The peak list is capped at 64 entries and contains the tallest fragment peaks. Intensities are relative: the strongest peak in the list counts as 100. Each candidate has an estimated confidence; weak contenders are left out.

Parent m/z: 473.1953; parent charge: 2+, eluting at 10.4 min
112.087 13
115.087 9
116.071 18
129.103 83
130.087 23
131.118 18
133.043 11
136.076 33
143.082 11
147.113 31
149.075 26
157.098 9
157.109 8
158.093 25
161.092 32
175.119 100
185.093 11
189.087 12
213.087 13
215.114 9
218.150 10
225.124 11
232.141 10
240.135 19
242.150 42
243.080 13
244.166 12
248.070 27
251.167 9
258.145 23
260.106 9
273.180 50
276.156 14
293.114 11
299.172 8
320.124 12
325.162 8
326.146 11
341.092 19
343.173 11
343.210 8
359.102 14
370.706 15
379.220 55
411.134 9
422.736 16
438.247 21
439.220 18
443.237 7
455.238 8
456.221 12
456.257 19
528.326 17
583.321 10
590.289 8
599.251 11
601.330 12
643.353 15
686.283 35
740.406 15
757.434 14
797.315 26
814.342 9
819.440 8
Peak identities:
147.113	y1
276.156	y2
439.220	y3
599.251	y4
686.283	y5
814.342	y6
260.106	b2
129.103	y1-18
130.087	y1-17
258.145	y2-18
797.315	y6-17
243.080	b2-17
411.134	int SC(+57.02)Y
133.043	immonium C(cam)
136.076	immonium Y
Interpretation: MQSC(+57.02)YEK
Conf.: 99%
Modifications: carbamidomethylation on C4
Theoretical neutral mass: 944.3732 Da
Bonds covered: 6 of 6
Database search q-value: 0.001
Source protein: Protein Niban 2 (Niban2, Q8R1F1)
Residues: 402-408
Taxon: Mus musculus
Neutral mass: 944.376 Da

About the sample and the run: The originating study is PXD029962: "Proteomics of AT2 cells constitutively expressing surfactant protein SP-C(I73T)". Sample origin: Mus musculus. Sample conditions: strain: C57BL/6J; material: isolated lung alveolar type 2 cells; genotype: Sftpc I73T knock-in (I73T/CreERT). The protein sample was treated with trypsin for digestion. The instrument was Q Exactive HF, and the fragmentation method was HCD.